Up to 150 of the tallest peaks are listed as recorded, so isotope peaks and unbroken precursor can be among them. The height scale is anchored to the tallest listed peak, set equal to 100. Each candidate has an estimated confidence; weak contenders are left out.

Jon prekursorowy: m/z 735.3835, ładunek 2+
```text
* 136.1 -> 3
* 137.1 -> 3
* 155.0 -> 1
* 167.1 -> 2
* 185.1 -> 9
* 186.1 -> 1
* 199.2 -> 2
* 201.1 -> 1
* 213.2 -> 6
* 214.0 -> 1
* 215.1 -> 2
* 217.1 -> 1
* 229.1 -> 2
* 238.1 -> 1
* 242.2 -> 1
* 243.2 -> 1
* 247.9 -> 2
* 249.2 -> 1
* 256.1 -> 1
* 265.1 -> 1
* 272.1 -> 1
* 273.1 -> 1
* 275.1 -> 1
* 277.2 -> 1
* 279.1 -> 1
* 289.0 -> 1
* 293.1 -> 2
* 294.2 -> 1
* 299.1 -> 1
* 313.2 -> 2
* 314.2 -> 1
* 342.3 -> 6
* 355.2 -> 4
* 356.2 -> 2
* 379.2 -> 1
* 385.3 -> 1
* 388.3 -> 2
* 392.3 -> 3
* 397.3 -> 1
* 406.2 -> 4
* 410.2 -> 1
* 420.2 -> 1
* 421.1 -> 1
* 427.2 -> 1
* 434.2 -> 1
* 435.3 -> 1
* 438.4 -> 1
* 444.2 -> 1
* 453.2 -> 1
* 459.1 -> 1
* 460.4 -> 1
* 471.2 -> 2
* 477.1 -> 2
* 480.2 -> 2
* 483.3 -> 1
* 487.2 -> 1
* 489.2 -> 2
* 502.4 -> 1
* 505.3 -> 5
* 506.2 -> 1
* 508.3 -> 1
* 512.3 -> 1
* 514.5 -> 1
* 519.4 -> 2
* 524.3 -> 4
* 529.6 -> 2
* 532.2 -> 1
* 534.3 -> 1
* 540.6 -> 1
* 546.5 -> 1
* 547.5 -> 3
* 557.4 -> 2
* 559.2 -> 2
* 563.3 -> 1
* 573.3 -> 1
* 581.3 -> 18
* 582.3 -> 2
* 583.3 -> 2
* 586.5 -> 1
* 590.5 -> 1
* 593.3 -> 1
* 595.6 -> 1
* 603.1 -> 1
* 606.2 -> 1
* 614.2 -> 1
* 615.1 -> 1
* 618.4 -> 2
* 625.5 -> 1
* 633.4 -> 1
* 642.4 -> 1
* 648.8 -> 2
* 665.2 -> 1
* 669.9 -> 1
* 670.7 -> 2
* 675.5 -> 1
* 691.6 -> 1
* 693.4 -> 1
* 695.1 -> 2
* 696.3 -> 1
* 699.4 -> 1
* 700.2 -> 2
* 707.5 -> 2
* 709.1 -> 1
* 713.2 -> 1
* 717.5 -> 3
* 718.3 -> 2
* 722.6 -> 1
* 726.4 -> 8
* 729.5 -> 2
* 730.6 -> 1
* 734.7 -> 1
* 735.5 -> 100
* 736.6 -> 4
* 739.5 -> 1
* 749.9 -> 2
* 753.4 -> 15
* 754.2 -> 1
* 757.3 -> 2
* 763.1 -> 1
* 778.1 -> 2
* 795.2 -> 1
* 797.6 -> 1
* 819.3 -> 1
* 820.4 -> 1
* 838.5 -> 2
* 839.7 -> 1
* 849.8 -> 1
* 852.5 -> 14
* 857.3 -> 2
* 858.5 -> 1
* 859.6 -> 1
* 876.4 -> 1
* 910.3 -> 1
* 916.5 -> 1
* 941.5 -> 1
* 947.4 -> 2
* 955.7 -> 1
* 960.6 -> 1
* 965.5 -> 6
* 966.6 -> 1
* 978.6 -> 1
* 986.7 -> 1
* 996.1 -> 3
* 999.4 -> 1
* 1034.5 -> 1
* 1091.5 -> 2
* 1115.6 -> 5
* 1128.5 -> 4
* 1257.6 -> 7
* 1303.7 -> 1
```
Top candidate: IVEYLVGDGPQNR(+10) (very strong)
Modifications: a heavy SILAC label on R13
Formula: C58[13C]6H102N14[15N]4O21
Error: -1.7 ppm
Explained intensity: 30%
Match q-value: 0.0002
Species: Homo sapiens
Observed mass: 1468.752 Da
Assigned peaks: {"581.3": "y5", "753.4": "y7", "852.5": "y8", "185.1": "y1 or a2", "726.4": "prec-H2O 2+", "1257.6": "y11", "213.2": "b2", "965.5": "y9", "342.3": "b3", "505.3": "b4", "524.3": "y4", "1128.5": "y10", "136.1": "imm Y", "717.5": "b6", "582.3": "y5 isotope", "167.1": "y1-H2O", "618.4": "b5", "718.3": "b6 isotope", "966.6": "y9 isotope", "699.4": "b6-H2O", "427.2": "y3", "487.2": "b4-H2O", "299.1": "y2", "563.3": "y5-H2O", "506.2": "b4 isotope"}

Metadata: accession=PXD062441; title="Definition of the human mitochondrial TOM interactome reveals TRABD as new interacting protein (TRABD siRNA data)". Organism of origin: Homo sapiens. SILAC-labelled HEK293 Flp-In T-REx cells, siRNA knockdown for 72 h, equal lysate amounts mixed, urea lysis, reduction/alkylation, tryptic in-solution digestion; Vanquish Neo UHPLC coupled to Orbitrap Ascend Tribrid. The sample: strain: HEK293 Flp-In T-REx; material: whole cell lysate; medium: SILAC DMEM high glucose with 10% dialyzed FBS; time: 72 h after siRNA transfection; silac mix: TRABD siRNA versus non-targeting siRNA. The protein sample was treated with trypsin for digestion. Precursors were fragmented using HCD; instrument: Orbitrap Ascend. Fragment tolerance: 0.5 m/z.